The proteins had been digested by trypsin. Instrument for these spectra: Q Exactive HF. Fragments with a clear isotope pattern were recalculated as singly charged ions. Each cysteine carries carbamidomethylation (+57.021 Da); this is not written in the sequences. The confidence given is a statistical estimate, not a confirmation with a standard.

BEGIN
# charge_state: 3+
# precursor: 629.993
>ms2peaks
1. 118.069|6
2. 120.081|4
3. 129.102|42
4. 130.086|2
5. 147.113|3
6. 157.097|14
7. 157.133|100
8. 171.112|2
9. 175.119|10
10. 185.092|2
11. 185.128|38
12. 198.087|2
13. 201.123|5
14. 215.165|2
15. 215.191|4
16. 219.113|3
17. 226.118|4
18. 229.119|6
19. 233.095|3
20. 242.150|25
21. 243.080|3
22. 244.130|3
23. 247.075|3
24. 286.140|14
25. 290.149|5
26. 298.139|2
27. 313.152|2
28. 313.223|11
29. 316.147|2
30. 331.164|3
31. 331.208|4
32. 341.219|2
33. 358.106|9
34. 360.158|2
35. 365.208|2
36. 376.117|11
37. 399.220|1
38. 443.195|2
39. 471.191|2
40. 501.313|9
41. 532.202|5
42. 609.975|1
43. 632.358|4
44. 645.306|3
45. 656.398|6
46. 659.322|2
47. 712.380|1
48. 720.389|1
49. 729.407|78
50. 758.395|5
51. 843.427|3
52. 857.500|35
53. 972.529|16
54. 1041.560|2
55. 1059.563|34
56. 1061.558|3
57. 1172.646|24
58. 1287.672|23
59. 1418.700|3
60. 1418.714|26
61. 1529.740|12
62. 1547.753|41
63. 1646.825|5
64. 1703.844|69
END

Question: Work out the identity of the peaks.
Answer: y1 +R at 175.12, y3 +GV at 331.21, y5 +GL at 501.31, y6 +M at 632.36, y7 +P at 729.41, y7 2+ at 365.21, y8 +K at 857.50, y9 +D at 972.53, y10 +S at 1059.56, y11 +L at 1172.65, y12 +D at 1287.67, y13 +M at 1418.71, y14 +E at 1547.75, y15 +V at 1646.83, y16 +G at 1703.84, b2 +AL at 185.13, b3 +G at 242.15, b4 +V at 341.22, y7-NH3 at 712.38, y10-H2O at 1041.56, y14-H2O at 1529.74, y16-H2O 2+ at 843.43, a2 at 157.13, a4 at 313.22, int(GV-CO) at 129.10, int(GV) at 157.10, int(LG) at 171.11, int(LS) at 201.12, int(VE) at 229.12, int(DK) at 244.13, int(MD) at 247.08, int(GVE) at 286.14, int(EMD-H2O) at 358.11, int(VEM) at 360.16, int(EMD) at 376.12

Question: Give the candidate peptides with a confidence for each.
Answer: ALGVEMDLSDKPMGLGVR
Match confidence: firm

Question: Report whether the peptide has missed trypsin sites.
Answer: Count: 0.

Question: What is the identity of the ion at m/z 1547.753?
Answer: m/z: 1547.753 | Ion: y14 | Description: the last 14 residues (EMDLSDKPMGLGVR), charge 1+

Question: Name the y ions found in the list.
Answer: y1, y3, y5, y6, y7, y8, y9, y10, y11, y12, y13, y14, y15 and y16.